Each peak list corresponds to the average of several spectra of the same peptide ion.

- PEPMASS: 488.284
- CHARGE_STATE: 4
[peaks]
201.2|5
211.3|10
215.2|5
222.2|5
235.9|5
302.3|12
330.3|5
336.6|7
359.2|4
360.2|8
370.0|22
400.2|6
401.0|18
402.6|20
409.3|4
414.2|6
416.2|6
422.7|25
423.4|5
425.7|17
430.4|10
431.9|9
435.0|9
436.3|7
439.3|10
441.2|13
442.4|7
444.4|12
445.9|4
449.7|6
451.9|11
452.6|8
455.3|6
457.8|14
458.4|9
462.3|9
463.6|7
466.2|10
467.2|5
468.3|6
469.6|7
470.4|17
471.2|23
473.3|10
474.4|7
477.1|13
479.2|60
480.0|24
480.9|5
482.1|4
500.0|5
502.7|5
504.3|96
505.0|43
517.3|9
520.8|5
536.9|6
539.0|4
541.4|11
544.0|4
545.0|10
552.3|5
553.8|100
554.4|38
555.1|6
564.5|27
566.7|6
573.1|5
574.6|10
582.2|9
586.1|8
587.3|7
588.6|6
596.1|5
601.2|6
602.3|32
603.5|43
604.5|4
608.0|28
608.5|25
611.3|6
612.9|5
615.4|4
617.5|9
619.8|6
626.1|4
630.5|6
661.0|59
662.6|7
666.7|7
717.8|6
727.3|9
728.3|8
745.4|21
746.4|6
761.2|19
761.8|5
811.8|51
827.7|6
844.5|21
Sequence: KTVTSLDVVYSLKRQGR
Probability: 99%
Share of listed intensity explained: 42%; Bonds covered: 9 of 16; Protein's organism: Schizosaccharomyces pombe; Order not fixed by the main ion series: K1-T2, Y10-K13, Q15-R17
Annotation:
mz,ion
360.2,y3
504.3,y8^2
603.5,y10^2
661.0,y11^2
441.2,y11^3
761.2,y13^2
811.8,y14^2
574.6,y15^3
430.4,b4
517.3,b5
630.5,b6
745.4,b7
479.2,b13^3
727.3,b7-H2O
422.7,b8^2 or y7^2
545.0,b10-H2O^2 or y9-H2O^2
553.8,y9^2 or b10^2
844.5,y7 or b8
746.4,b7 isotope

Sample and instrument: organism=Schizosaccharomyces pombe. Precursors were fragmented using CID. Fragment tolerance: 0.5 m/z.